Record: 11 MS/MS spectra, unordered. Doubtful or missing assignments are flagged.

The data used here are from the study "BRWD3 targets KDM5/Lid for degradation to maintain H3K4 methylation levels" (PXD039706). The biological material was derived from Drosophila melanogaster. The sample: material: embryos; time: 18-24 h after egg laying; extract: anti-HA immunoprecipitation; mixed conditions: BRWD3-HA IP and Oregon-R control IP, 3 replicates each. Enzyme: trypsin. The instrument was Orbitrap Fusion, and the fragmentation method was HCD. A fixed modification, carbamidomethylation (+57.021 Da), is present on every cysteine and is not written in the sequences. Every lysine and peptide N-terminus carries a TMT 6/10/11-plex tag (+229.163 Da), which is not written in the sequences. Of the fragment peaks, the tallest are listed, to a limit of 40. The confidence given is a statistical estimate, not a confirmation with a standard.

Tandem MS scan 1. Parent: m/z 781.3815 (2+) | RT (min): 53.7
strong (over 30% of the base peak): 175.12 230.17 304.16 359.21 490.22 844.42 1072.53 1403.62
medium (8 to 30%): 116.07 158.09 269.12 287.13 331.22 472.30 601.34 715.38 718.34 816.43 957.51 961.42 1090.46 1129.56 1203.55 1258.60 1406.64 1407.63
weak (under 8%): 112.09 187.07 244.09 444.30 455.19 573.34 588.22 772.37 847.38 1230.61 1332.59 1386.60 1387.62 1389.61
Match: ELENELDGEQ(+0.98)R
Confidence: 99%
Matched peaks: 490.22 (y_4+); 175.12 (y_1+); 304.16 (y_2+); 230.17 (intact tag); 359.21 (b_1+); 844.42 (b_5+); 1072.53 (b_7+); 715.38 (b_4+); 601.34 (b_3+); 1203.55 (y_10+); 472.30 (b_2+); 331.22 (a_1+); 961.42 (y_8+); 816.43 (a_5+); 718.34 (y_6+); 158.09 (y_1-NH3+); 287.13 (y_2-NH3+); 957.51 (b_6+); 1090.46 (y_9+); 1258.60 (b_9+); 1129.56 (b_8+); 444.30 (a_2+); 112.09 (imm. R-NH3); 187.07 (internal GE); 244.09 (internal EN); 573.34 (a_3+); 772.37 (prec-H2O++); 588.22 (y_5-NH3+); 1230.61 (a_9+); 847.38 (y_7+)

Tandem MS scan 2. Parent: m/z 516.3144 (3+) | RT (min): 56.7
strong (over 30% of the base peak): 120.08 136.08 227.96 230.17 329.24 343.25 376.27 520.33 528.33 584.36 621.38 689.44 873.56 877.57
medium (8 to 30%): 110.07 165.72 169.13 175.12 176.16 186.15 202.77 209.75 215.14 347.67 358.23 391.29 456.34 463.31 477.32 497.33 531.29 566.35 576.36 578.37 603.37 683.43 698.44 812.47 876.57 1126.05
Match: VPASVEITGSK as its M+1 isotope
Confidence: 99%
Matched peaks: 230.17 (intact tag); 376.27 (y_1+); 329.24 (b_1+); 584.36 (b_4+); 520.33 (y_3+); 621.38 (y_4+); 812.47 (b_6+); 683.43 (b_5+); 463.31 (y_2+); 566.35 (b_4-H2O+); 603.37 (y_4-H2O+); 497.33 (b_3+)

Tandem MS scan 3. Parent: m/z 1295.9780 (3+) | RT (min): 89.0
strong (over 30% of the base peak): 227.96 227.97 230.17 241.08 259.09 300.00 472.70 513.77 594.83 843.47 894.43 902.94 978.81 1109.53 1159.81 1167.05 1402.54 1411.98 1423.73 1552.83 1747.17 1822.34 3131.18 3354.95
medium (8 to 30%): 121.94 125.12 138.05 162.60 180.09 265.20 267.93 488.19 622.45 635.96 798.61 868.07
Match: NVNGQDGDKESSDGENIDPVVEVADVAAVAAEGR as its M+1 isotope
Confidence: 60%
Matched peaks: 1552.83 (y_16+); 230.17 (intact tag); 1167.05 (b_18++); 843.47 (y_9+); 1109.53 (b_17++); 902.94 (b_13++); 894.43 (b_13-NH3++)

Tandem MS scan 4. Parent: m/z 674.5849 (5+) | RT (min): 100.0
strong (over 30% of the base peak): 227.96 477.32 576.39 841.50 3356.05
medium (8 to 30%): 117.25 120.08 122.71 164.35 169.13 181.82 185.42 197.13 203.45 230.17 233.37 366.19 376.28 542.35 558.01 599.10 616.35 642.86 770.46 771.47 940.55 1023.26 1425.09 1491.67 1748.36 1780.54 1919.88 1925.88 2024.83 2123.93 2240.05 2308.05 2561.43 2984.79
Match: IQALDAVASN(+0.98)AVLGLSQNTPVMAAGAVVTK
Confidence: 30%
Next best: IQALDAVASNAVLGLSQNTPVMAAGAVVTK as its M+1 isotope (prob. 15%); IQALDAVASNAVLGLSQN(+0.98)TPVMAAGAVVTK (prob. 10%)
The 1 Da shift has two readings: isotope or deamidation.
Matched peaks (top candidate): 477.32 (y_2+); 841.50 (b_6+); 576.39 (y_3+); 376.28 (y_1+); 770.46 (b_5+); 542.35 (b_3+); 230.17 (intact tag)

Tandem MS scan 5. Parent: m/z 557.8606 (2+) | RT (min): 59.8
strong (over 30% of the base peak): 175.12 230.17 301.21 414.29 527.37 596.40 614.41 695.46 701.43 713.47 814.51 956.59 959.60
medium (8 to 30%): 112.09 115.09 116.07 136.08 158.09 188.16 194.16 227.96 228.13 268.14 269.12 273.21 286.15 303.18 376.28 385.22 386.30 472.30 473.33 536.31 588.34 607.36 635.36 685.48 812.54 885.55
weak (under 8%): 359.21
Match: AILSVVQR
Confidence: 99%
Matched peaks: 175.12 (y_1+); 614.41 (b_4+); 230.17 (intact tag); 713.47 (b_5+); 301.21 (b_1+); 527.37 (b_3+); 414.29 (b_2+); 596.40 (b_4-H2O+); 701.43 (y_6+); 814.51 (y_7+); 695.46 (b_5-H2O+); 286.15 (y_2-NH3+); 812.54 (b_6+); 273.21 (a_1+); 158.09 (y_1-NH3+); 588.34 (y_5+); 685.48 (a_5+); 386.30 (a_2+); 303.18 (y_2+); 385.22 (y_3-NH3+); 112.09 (imm. R-NH3); 228.13 (internal VQ)

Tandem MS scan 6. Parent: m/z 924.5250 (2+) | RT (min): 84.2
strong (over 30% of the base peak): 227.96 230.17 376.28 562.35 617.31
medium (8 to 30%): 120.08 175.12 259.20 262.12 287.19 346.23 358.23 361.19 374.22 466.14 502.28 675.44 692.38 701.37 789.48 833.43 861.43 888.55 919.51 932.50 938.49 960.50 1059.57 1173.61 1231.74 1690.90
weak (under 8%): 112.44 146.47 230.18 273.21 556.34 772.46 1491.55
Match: GSQDPFVVNIWK
Confidence: 99%
Matched peaks: 617.31 (b_4+); 230.17 (intact tag); 376.28 (y_1+); 562.35 (y_2+); 1231.74 (y_8+); 960.50 (b_7+); 789.48 (y_4+); 888.55 (y_5+); 1173.61 (b_9+); 861.43 (b_6+); 1059.57 (b_8+); 502.28 (b_3+); 932.50 (a_7+); 374.22 (b_2+); 833.43 (a_6+); 120.08 (imm. F); 287.19 (b_1+); 346.23 (a_2+); 675.44 (y_3+); 259.20 (a_1+); 772.46 (y_4-NH3+)

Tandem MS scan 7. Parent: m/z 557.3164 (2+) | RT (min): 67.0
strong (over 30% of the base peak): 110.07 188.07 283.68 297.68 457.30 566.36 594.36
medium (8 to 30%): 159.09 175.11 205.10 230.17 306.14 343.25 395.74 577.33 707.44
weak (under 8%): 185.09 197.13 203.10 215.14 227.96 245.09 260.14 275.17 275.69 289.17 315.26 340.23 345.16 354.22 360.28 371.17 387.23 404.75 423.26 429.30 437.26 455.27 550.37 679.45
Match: LNHLTTW
Confidence: 98%
Matched peaks: 457.30 (b_2+); 594.36 (b_3+); 110.07 (imm. H); 566.36 (a_3+); 205.10 (y_1+); 395.74 (b_5-H2O++); 343.25 (b_1+); 159.09 (imm. W); 306.14 (y_2+); 230.17 (intact tag); 577.33 (b_3-NH3+); 707.44 (b_4+); 175.11 (internal TT-CO); 429.30 (a_2+); 679.45 (a_4+); 315.26 (a_1+); 354.22 (b_4++); 203.10 (internal TT); 404.75 (b_5++); 185.09 (internal TT-H2O); 455.27 (b_6++); 215.14 (internal LT); 197.13 (internal LT-H2O)

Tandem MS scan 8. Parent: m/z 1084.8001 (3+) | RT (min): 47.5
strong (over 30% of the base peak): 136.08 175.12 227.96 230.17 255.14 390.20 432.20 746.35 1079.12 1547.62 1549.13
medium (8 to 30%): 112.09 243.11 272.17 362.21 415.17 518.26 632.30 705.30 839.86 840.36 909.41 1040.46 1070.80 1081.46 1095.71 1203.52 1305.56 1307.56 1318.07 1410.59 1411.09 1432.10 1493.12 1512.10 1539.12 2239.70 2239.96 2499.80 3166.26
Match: CQNNYQGNAYEGCRPECTLSADCPR as its M+3 isotope
Confidence: 90%
Matched peaks: 432.20 (y_3+); 230.17 (intact tag); 255.14 (y_2-NH3+); 136.08 (imm. Y); 746.35 (b_4+); 175.12 (y_1+); 390.20 (b_1+); 272.17 (y_2+); 362.21 (a_1+); 1305.56 (y_11+); 1307.56 (b_20-H2O++); 632.30 (b_3+); 909.41 (b_5+); 518.26 (b_2+); 415.17 (y_3-NH3+); 112.09 (imm. R-NH3); 705.30 (y_6+); 840.36 (y_14++ isotope); 839.86 (y_14++); 243.11 (internal QN)

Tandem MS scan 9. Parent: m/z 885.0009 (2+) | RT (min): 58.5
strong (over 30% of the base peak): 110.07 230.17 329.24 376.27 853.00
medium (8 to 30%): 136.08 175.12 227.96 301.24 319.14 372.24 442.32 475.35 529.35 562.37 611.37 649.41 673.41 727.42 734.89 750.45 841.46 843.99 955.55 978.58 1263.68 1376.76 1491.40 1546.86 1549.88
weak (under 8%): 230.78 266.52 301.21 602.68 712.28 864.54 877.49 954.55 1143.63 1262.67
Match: VISM(+15.99)DNITSSVK as its M+1 isotope
Confidence: 99%
Matched peaks: 230.17 (intact tag); 329.24 (b_1+); 376.27 (y_1+); 442.32 (b_2+); 301.24 (a_1+); 1263.68 (y_10-CH4SO+ isotope); 529.35 (b_3+); 750.45 (y_5+); 727.42 (b_5-CH4SO+); 955.55 (b_7-CH4SO+ isotope); 841.46 (b_6-CH4SO+); 649.41 (y_4+); 562.37 (y_3+); 475.35 (y_2+); 954.55 (b_7-CH4SO+); 1262.67 (y_10-CH4SO+)

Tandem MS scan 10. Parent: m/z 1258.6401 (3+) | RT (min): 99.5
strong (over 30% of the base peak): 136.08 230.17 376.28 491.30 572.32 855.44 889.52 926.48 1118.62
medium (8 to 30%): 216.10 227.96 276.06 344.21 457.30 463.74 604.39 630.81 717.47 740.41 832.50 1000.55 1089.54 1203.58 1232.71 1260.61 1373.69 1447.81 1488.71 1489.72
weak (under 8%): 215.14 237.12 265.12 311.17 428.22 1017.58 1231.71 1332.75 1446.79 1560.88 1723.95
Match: NLDPADAYNGIDCTSLTYLNTITQGDLLDK as its M+1 isotope
Confidence: 95%
Matched peaks: 572.32 (b_3+); 376.28 (y_1+); 855.44 (b_6+); 889.52 (y_6+); 926.48 (b_7+); 1118.62 (y_8+); 136.08 (imm. Y); 230.17 (intact tag); 491.30 (y_2+); 717.47 (y_4+); 1089.54 (b_8+); 1203.58 (b_9+); 1260.61 (b_10+); 1373.69 (b_11+); 604.39 (y_3+); 740.41 (b_5+); 1489.72 (b_12+ isotope); 1447.81 (y_11+ isotope); 344.21 (b_1+); 216.10 (internal NT); 1232.71 (y_9+ isotope); 276.06 (internal DC); 1488.71 (b_12+); 457.30 (b_2+); 1000.55 (y_7-NH3+); 832.50 (y_5+); 1231.71 (y_9+); 1017.58 (y_7+); 265.12 (internal TY); 1446.79 (y_11+); 1332.75 (y_10+); 215.14 (internal LT); 237.12 (internal TY-CO)

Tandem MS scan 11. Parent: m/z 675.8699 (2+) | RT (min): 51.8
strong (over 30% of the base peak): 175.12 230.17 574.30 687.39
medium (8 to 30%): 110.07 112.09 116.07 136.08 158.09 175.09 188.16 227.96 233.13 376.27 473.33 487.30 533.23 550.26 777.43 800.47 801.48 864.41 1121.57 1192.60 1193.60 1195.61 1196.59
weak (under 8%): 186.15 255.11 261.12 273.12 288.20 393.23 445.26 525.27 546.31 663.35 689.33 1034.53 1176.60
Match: SQEIIPYDR as its M+1 isotope
Confidence: 99%
Matched peaks: 175.12 (y_1+); 230.17 (intact tag); 574.30 (b_3+); 687.39 (b_4+); 801.48 (b_5+ isotope); 550.26 (y_4+); 533.23 (y_4-NH3+); 800.47 (b_5+); 158.09 (y_1-NH3+); 136.08 (imm. Y); 112.09 (imm. R-NH3); 233.13 (internal PY-CO); 273.12 (y_2-NH3+); 261.12 (internal PY); 445.26 (b_2+); 546.31 (a_3+); 663.35 (y_5+)